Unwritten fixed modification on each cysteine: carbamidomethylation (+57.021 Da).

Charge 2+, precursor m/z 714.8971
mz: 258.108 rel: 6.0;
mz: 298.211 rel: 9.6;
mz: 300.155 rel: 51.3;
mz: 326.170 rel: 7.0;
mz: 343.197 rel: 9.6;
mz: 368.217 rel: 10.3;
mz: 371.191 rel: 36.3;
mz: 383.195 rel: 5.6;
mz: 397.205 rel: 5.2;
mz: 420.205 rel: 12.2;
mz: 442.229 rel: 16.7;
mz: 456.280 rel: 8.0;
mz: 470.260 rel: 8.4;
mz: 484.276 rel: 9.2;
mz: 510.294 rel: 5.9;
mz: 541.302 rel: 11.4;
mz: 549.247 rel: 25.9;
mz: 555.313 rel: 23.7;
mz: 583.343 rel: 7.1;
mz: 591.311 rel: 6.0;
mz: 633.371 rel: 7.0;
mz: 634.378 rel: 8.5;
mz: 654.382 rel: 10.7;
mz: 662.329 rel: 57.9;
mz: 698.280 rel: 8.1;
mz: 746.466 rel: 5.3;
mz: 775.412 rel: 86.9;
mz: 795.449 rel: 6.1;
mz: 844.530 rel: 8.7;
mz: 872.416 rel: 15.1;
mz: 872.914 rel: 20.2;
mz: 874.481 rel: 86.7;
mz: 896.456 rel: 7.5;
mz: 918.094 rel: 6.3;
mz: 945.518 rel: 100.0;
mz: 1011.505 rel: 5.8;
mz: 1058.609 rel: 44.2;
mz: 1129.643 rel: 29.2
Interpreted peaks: y(3) at 420.205, y(4) at 549.247, y(5) at 662.329, y(6) at 775.412, y(7) at 874.481, y(8) at 945.518, y(9) at 1058.609, y(10) at 1129.643, b(3) at 300.155, b(4) at 371.191, b(5) at 484.276, b(6) at 555.313, b(7) at 654.382, a(4) at 343.197, a(5) at 456.280, int LAL at 298.211, int IIEN at 470.260
Putative IDs:
  GELALAVIIENMR: secure
Modified residues: none
Chemical formula: C62H109N17O19S
Calculated mass: 1427.7806 Da
Bonds covered: 8 of 12
Order taken from the database: G1-L3, N11-R13

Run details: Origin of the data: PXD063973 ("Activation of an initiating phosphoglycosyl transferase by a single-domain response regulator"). Sample: Myxococcus xanthus DK 1622. The sample: strain: DK1622 background; material: cells. The protease here was trypsin. The peptide ions were fragmented by HCD; the mass spectrometer was Orbitrap Exploris 480.